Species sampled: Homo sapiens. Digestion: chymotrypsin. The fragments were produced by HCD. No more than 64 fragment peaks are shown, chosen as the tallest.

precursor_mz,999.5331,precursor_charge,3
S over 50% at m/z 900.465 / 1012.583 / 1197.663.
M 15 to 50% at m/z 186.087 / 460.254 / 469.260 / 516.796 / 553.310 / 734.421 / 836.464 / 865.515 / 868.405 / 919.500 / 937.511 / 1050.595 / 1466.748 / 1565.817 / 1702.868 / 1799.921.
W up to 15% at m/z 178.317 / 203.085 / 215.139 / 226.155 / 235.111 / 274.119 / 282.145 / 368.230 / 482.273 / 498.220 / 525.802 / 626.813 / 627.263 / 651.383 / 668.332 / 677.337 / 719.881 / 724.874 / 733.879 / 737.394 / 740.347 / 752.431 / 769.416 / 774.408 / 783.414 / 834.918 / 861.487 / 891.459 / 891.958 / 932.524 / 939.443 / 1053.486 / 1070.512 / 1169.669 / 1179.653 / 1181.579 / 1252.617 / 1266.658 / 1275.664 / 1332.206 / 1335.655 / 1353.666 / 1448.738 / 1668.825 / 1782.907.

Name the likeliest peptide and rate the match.
GQPKAAPSVTLFPPSSEELQANKATLVCL
Reliability: near certain
Other contenders: none

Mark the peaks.
| m/z | ion |
|---|---|
| 186.09 | b2 |
| 203.09 | int VC |
| 215.14 | int TL |
| 226.16 | int PK |
| 235.11 | y2 |
| 282.15 | int PPS |
| 368.23 | int PKAA |
| 460.25 | b10-H2O 2+ |
| 469.26 | b10 2+ |
| 482.27 | b5 |
| 498.22 | int PPSSE |
| 516.80 | b11-H2O 2+ |
| 525.80 | b11 2+ |
| 553.31 | b6 |
| 627.26 | int PPSSEE |
| 737.39 | b8 |
| 774.41 | b16-H2O 2+ |
| 783.41 | b16 2+ |
| 836.46 | b9 |
| 861.49 | y8 |
| 891.46 | y17-H2O 2+ |
| 891.96 | y17-NH3 2+ |
| 900.47 | y17 2+ |
| 919.50 | b10-H2O |
| 932.52 | y9 |
| 937.51 | b10 |
| 1050.60 | b11 |
| 1169.67 | a12 |
| 1179.65 | b12-H2O |
| 1197.66 | b12 |
| 1266.66 | b25-H2O 2+ |
| 1275.66 | b25 2+ |
| 1332.21 | b26 2+ |
| 1702.87 | y16 |
| 1782.91 | y17-NH3 |
| 1799.92 | y17 |

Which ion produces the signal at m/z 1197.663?
The peak at m/z 1197.663 is assigned to b12, which represents the first 12 residues (GQPKAAPSVTLF), charge 1+.